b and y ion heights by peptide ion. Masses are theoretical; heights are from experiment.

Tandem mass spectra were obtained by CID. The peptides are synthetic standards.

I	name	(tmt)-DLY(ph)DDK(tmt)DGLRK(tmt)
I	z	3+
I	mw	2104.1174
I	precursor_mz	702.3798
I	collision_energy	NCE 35
peak,M/Z,Height,ion
1,266.6920,2.00,y2(2+)
2,345.1971,17.00,b1
3,351.7448,100.00,y4(2+)
4,376.2757,34.01,y1
5,409.2583,11.00,y5(2+)
6,458.2812,4.00,b2
7,532.3768,3.00,y2
8,587.8873,91.99,y6(2+)
9,644.8149,36.01,b6(2+)
10,645.4609,72.02,y3
11,702.4824,1.00,y4
12,730.8392,4.00,b8(2+)
13,787.3812,4.00,b9(2+)
14,816.3378,35.01,b4
15,817.5093,15.00,y5
16,824.4290,3.00,y9(2+)
17,865.4318,12.00,b10(2+)
18,880.9711,13.00,y10(2+)
19,931.3647,72.02,b5
20,1174.7672,7.00,y6
21,1288.6227,2.00,b6
22,1403.6497,24.00,b7
23,1404.8210,12.00,y8

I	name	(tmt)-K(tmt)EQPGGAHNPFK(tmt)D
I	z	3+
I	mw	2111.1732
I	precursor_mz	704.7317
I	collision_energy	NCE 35
peak,M/Z,Height,ion
1,294.2177,1.00,b1(2+)
2,358.7390,8.00,b2(2+)
3,422.7683,7.00,b3(2+)
4,471.2946,2.00,b4(2+)
5,491.3027,5.00,y2
6,493.7665,4.00,y6(2+)
7,499.8054,2.00,b5(2+)
8,528.3161,7.00,b6(2+)
9,529.2850,3.00,y7(2+)
10,557.7958,1.00,y8(2+)
11,563.8347,12.00,b7(2+)
12,586.3065,2.00,y9(2+)
13,587.4281,7.00,b1
14,632.3641,39.99,b8(2+)
15,634.8329,11.00,y10(2+)
16,638.3711,15.00,y3
17,689.3856,100.00,b9(2+)
18,716.4707,8.00,b2
19,735.4238,68.99,y4
20,737.9120,8.00,b10(2+)
21,763.3835,1.00,y12(2+)
22,811.4462,3.00,b11(2+)
23,844.5293,11.00,b3
24,849.4668,21.00,y5
25,941.5820,2.00,b4
26,986.5257,4.00,y6
27,998.6035,2.00,b5
28,1055.6250,2.00,b6
29,1057.5629,1.00,y7
30,1126.6621,9.00,b7
31,1171.6057,1.00,y9
32,1263.7209,1.00,b8
33,1268.6584,3.00,y10

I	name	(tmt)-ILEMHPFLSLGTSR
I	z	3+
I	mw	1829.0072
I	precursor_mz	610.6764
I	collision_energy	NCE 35
peak,M/Z,Height,ion
1,175.1190,1.00,y1
2,262.1510,1.00,y2
3,343.2543,5.00,b1
4,363.1987,3.00,y3
5,420.2201,24.00,y4
6,427.2438,50.00,b5(2+)
7,456.3383,4.00,b2
8,475.7702,11.00,b6(2+)
9,489.2744,62.99,y9(2+)
10,533.3042,13.00,y5
11,549.3044,33.01,b7(2+)
12,557.8038,7.00,y10(2+)
13,585.3809,75.00,b3
14,620.3362,43.99,y6
15,623.3240,14.00,y11(2+)
16,649.3624,8.00,b9(2+)
17,687.8453,1.00,y12(2+)
18,705.9045,2.00,b10(2+)
19,716.4214,81.01,b4
20,733.4203,56.98,y7
21,734.4152,25.00,b11(2+)
22,744.3874,4.00,y13(2+)
23,784.9390,12.00,b12(2+)
24,828.4551,2.00,b13(2+)
25,853.4803,83.01,b5
26,880.4887,20.00,y8
27,977.5414,100.00,y9

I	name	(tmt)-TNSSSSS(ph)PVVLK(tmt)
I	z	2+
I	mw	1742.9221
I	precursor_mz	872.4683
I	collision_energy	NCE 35
peak,M/Z,Height,ion
1,331.2179,2.00,b1
2,376.2757,93.99,y1
3,445.2608,1.00,b2
4,489.3598,100.00,y2
5,588.4282,4.00,y3
6,619.3249,9.00,b4
7,687.4966,2.00,y4
8,707.3630,2.00,y11(2+)
9,784.5494,18.99,y5
10,793.3889,3.00,b6
11,1156.5084,1.00,b9
12,1255.5769,2.00,b10
13,1368.6609,2.00,b11

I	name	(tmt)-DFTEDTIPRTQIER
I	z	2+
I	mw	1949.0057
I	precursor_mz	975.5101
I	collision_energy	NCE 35
peak,M/Z,Height,ion
1,345.1971,5.00,b1
2,417.2456,1.00,y3
3,492.2656,2.00,b2
4,557.3224,14.00,y9(2+)
5,593.3132,2.00,b3
6,614.8359,2.00,y10(2+)
7,646.3519,3.00,y5
8,679.3572,4.00,y11(2+)
9,703.3617,1.00,b10(2+)
10,722.3558,11.00,b4
11,729.8810,4.00,y12(2+)
12,767.3910,2.00,b11(2+)
13,803.4152,100.00,y13(2+)
14,823.9330,2.00,b12(2+)
15,837.3828,62.01,b5
16,888.4543,26.00,b13(2+)
17,899.5057,10.00,y7
18,938.4305,7.00,b6
19,1012.5898,2.00,y8
20,1051.5145,7.00,b7
21,1113.6375,36.01,y9
22,1228.6644,5.00,y10
23,1304.6685,1.00,b9
24,1605.8231,3.00,y13
25,1775.9014,9.00,b13

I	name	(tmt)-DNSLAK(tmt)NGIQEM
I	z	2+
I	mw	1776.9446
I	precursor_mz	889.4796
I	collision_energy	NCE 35
peak,M/Z,Height,ion
1,279.1009,2.00,y2
2,345.1971,18.01,b1
3,459.2401,8.00,b2
4,520.2435,1.00,y4
5,544.3292,11.00,b6(2+)
6,546.2721,8.00,b3
7,577.2650,2.00,y5
8,601.3507,54.00,b7(2+)
9,629.8615,17.00,b8(2+)
10,659.3562,11.00,b4
11,660.3632,4.00,y10(2+)
12,686.4034,29.00,b9(2+)
13,691.3079,14.00,y6
14,717.3846,26.00,y11(2+)
15,730.3933,8.00,b5
16,750.4327,83.01,b10(2+)
17,814.9540,100.00,b11(2+)
18,1048.5658,11.00,y7
19,1087.6511,8.00,b6
20,1119.6029,15.00,y8
21,1201.6941,10.00,b7
22,1232.6870,5.00,y9
23,1258.7156,4.00,b8
24,1319.7190,10.00,y10
25,1371.7997,9.00,b9
26,1433.7620,18.99,y11

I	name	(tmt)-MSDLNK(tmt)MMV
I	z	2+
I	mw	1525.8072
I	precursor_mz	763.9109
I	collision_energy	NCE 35
peak,M/Z,Height,ion
1,361.2107,13.00,b1
2,448.2427,7.00,b2
3,563.2697,100.00,b3
4,574.3309,48.00,b6(2+)
5,639.8511,75.00,b7(2+)
6,676.3537,9.00,b4
7,705.3714,74.02,b8(2+)
8,737.4251,11.00,y4
9,790.3967,10.00,b5
10,851.4680,15.00,y5
11,964.5521,87.99,y6
12,1079.5791,9.00,y7
13,1147.6545,1.00,b6
14,1166.6111,26.00,y8

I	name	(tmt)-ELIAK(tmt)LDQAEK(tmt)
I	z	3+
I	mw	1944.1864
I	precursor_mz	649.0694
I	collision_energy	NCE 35
peak,M/Z,Height,ion
1,359.2128,5.00,b1
2,376.2757,5.00,y1
3,472.2969,6.00,b2
4,505.3183,4.00,y2
5,507.3416,8.00,b5(2+)
6,563.8837,8.00,b6(2+)
7,576.3555,5.00,y3
8,585.3809,5.00,b3
9,621.3971,100.00,b7(2+)
10,656.4180,2.00,b4
11,680.9136,8.00,y8(2+)
12,685.4264,6.00,b8(2+)
13,704.4140,26.00,y4
14,720.9449,5.00,b9(2+)
15,737.4557,9.00,y9(2+)
16,785.4662,9.00,b10(2+)
17,793.9977,15.00,y10(2+)
18,819.4410,5.00,y5
19,932.5250,3.00,y6
20,1241.7870,1.00,b7

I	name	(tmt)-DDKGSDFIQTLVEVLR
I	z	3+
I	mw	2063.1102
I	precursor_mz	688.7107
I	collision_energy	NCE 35
peak,M/Z,Height,ion
1,258.6606,2.86,y4(2+)
2,288.2030,5.71,y2
3,345.1971,2.86,b1
4,387.2714,17.14,y3
5,415.2607,5.71,y7(2+)
6,424.2034,17.14,b6(2+)
7,460.2241,5.71,b2
8,479.2900,5.71,y8(2+)
9,497.7376,20.00,b7(2+)
10,516.3140,31.42,y4
11,535.8320,11.43,y9(2+)
12,554.2796,65.72,b8(2+)
13,588.3190,25.71,b3
14,609.3663,20.00,y10(2+)
15,615.3824,68.55,y5
16,618.3089,39.99,b9(2+)
17,645.3405,39.99,b4
18,666.8797,100.00,y11(2+)
19,668.8328,51.42,b10(2+)
20,710.3958,8.57,y12(2+)
21,725.3748,37.13,b11(2+)
22,728.4665,22.85,y6
23,732.3726,14.28,b5
24,774.9090,28.56,b12(2+)
25,802.9540,5.71,y14(2+)
26,829.5142,31.42,y7
27,839.4303,28.56,b13(2+)
28,847.3995,8.57,b6
29,860.4674,8.57,y15(2+)
30,888.9645,25.71,b14(2+)
31,945.5065,17.14,b15(2+)
32,957.5728,28.56,y8
33,994.4679,5.71,b7
34,1070.6569,2.86,y9
35,1107.5520,8.57,b8
36,1217.7252,5.71,y10

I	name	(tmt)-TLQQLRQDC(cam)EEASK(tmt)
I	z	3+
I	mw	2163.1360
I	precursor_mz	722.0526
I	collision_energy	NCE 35
peak,M/Z,Height,ion
1,331.2179,6.00,b1
2,376.2757,15.00,y1
3,444.3019,7.00,b2
4,463.3078,16.00,y2
5,476.7340,2.00,y6(2+)
6,485.3058,10.00,b6(2+)
7,534.3448,25.00,y3
8,549.3351,4.00,b7(2+)
9,572.3605,10.00,b3
10,598.2767,8.00,y8(2+)
11,606.8485,100.00,b8(2+)
12,663.3875,18.01,y4
13,676.3273,7.00,y9(2+)
14,686.8639,5.00,b9(2+)
15,700.4191,41.99,b4
16,732.8693,3.00,y10(2+)
17,751.3851,15.00,b10(2+)
18,792.4301,6.00,y5
19,796.8986,4.00,y11(2+)
20,813.5032,8.00,b5
21,815.9064,25.00,b11(2+)
22,851.4250,11.00,b12(2+)
23,860.9279,7.00,y12(2+)
24,894.9410,10.00,b13(2+)
25,917.4700,21.00,y13(2+)
26,952.4607,48.00,y6
27,969.6043,5.00,b6
28,1067.4877,5.00,y7
29,1097.6628,1.00,b7
30,1195.5463,7.00,y8
31,1212.6898,5.00,b8
32,1501.7631,1.00,b10
33,1630.8057,1.00,b11